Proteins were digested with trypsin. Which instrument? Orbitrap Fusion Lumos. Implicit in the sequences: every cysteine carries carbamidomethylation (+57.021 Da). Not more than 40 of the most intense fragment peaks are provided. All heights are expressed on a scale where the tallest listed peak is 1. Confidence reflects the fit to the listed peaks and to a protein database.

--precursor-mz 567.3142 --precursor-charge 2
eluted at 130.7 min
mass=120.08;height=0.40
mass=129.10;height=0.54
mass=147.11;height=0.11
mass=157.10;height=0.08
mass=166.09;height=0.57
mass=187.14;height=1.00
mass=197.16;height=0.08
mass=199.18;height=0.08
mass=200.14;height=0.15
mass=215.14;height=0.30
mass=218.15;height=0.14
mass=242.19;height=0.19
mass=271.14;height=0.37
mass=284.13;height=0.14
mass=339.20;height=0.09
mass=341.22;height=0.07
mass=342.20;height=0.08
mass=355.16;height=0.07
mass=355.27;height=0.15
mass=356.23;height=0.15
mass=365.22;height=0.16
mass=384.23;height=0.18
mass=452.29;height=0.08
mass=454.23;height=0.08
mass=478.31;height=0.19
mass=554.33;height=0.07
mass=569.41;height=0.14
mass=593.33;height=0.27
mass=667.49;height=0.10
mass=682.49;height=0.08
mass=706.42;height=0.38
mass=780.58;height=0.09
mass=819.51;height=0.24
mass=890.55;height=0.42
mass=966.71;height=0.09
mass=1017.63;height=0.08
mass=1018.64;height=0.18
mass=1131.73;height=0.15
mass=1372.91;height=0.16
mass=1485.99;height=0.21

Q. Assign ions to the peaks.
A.
| m/z | ion |
|---|---|
| 120.08 | imm F |
| 129.10 | a2 |
| 157.10 | b2 |
| 166.09 | y1 |
| 271.14 | b3 |
| 341.22 | int(NIL) |
| 356.23 | a4 |
| 384.23 | b4 |
| 554.33 | b6 |

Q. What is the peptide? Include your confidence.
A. GVNILGIDSVF - 0.99